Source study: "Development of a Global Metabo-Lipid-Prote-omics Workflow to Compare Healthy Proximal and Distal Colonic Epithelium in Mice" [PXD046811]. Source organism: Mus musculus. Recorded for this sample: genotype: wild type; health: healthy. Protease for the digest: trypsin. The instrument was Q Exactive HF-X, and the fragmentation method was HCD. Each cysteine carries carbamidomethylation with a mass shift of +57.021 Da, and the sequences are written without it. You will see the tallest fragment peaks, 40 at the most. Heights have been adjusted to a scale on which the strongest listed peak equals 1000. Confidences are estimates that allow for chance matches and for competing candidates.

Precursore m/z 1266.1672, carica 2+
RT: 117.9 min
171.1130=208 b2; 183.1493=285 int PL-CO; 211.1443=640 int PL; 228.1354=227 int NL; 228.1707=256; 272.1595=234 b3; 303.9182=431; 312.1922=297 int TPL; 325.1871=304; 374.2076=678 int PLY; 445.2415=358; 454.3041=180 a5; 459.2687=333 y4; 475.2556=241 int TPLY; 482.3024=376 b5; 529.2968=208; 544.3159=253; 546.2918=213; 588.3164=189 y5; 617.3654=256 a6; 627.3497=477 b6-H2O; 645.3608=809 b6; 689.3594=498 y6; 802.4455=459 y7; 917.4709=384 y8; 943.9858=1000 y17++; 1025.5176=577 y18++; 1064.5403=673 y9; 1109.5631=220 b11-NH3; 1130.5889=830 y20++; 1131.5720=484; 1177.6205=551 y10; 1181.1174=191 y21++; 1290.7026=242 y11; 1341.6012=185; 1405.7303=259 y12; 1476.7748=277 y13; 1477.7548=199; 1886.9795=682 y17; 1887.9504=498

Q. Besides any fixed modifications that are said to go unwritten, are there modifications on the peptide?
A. No.

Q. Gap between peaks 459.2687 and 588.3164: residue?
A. The residue matching the gap of 129.0477 is glutamate (E), residue mass 129.0426.

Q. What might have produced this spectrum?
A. AVTPLYPANQADIIFDITEGNLR, secure, 99%

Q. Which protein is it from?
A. Fibulin-1 (Fbln1, Q08879), residues 622 to 644.